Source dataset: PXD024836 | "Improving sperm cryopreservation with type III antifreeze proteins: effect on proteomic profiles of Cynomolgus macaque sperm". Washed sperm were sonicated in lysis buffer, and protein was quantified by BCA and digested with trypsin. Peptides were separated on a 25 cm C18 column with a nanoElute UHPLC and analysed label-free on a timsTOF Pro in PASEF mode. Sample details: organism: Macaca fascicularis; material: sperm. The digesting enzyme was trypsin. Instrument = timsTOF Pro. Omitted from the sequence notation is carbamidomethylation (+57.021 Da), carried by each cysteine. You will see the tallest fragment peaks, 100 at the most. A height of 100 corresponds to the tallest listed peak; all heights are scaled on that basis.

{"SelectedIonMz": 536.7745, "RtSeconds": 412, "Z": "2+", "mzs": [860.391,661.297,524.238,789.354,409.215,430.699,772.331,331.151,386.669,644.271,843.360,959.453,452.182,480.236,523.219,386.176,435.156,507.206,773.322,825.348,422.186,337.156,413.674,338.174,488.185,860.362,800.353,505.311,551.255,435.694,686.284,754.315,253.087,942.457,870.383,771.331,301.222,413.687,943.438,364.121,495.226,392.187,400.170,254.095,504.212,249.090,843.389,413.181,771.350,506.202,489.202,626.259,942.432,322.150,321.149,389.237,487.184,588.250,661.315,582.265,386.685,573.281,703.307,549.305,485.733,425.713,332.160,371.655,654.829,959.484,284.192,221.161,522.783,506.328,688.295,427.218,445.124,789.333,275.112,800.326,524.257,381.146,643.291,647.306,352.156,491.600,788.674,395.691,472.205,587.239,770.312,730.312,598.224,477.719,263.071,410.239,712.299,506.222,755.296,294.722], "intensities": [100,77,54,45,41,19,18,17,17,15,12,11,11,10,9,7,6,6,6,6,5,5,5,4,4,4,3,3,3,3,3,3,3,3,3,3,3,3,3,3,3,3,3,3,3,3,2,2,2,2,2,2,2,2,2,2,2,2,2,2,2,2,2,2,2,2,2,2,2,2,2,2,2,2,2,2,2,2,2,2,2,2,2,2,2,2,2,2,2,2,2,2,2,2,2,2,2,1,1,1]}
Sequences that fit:
#1 LVAQHDAYR 99%
Modified residues: none
Precursor mass error: -10.9 ppm
Bond coverage: 7 of 8
Measured neutral mass: 1071.534 Da
Cleavage: one end was not made by the enzyme
Stretches of unproven order: Y8-R9
Assignments:
338.174 y2+
409.215 y3+
524.238 y4+
661.297 y5+
331.151 y5++
789.354 y6+
860.391 y7+
430.699 y7++
959.453 y8+
480.236 y8++
284.192 b3+
549.305 b5+
321.149 y2-NH3+
392.187 y3-NH3+
506.222 y4-H2O+
507.206 y4-NH3+
643.291 y5-H2O+
644.271 y5-NH3+
322.150 y5-H2O++
771.350 y6-H2O+
772.331 y6-NH3+
386.176 y6-H2O++
386.669 y6-NH3++
843.360 y7-NH3+
422.186 y7-NH3++
942.432 y8-NH3+
647.306 b6-NH3+
337.156 internal-AQH
381.146 internal-QHD
452.182 internal-AQHD
487.184 internal-HDAY
943.438 y8-NH3+ isotope